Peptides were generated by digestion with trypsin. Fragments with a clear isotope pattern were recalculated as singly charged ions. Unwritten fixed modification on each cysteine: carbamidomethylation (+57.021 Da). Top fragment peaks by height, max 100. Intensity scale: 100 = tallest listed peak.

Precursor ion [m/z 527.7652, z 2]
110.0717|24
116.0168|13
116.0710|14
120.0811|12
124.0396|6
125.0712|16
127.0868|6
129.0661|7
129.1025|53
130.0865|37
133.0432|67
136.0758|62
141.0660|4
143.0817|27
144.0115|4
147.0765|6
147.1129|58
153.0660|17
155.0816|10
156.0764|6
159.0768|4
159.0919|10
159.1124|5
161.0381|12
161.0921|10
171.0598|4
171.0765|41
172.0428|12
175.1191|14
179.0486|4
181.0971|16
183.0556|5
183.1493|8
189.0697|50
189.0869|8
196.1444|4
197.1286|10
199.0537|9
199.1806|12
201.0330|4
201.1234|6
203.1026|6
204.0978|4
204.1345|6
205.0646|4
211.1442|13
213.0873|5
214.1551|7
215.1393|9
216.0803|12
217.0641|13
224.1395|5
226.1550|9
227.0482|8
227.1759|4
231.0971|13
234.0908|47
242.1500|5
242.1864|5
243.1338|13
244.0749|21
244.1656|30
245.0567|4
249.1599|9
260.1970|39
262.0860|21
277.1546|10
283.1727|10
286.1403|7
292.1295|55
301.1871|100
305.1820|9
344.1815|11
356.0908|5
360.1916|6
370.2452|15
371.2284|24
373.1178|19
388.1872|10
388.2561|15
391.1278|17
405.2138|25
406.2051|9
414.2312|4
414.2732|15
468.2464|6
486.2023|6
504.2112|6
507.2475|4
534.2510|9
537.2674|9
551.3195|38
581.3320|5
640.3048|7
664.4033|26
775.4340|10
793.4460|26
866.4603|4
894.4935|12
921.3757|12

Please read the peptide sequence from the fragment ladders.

The precursor at m/z 527.7652, charge 2+, has a neutral mass of 1053.516 Da.

y ions: C-terminus first, starting mass water plus a proton (19.018):
y1 147.1129: +128.0951 = K
y2 260.1970: +113.0841 = L/I
y3 388.2561: +128.0591 = Q
y4 551.3195: +163.0634 = Y
y5 664.4033: +113.0838 = L/I
y6 793.4460: +129.0427 = E
y7 894.4935: +101.0475 = T
Last y -> MH+ (whole peptide): 160.03 = C(+57.02)

From the N-terminus, the b series, with one proton (1.007) as its origin:
b2 262.0860: +261.0787 = maybe C(+57.02) + T, or M(+15.99) + N; order not shown
b3 391.1278: +129.0418 = E
b4 504.2112: +113.0834 = L/I

With a calculated mass of 1053.516 Da, CTELYQIK is the matched peptide. Caveat: nothing in these steps tells L from I.

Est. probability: 99%
Matched peaks:
m/z 147.1129: y1
m/z 260.1970: y2
m/z 388.2561: y3
m/z 551.3195: y4
m/z 664.4033: y5
m/z 793.4460: y6
m/z 894.4935: y7
m/z 262.0860: b2
m/z 391.1278: b3
m/z 504.2112: b4
m/z 129.1025: y1-H2O
m/z 130.0865: y1-NH3
m/z 242.1864: y2-H2O
m/z 370.2452: y3-H2O
m/z 371.2284: y3-NH3
m/z 775.4340: y6-H2O
m/z 244.0749: b2-H2O
m/z 373.1178: b3-H2O
m/z 486.2023: b4-H2O
m/z 133.0432: a1
m/z 234.0908: a2
m/z 344.1815: internal TEL
m/z 405.2138: internal LYQ
m/z 507.2475: internal TELY
m/z 136.0758: Y immonium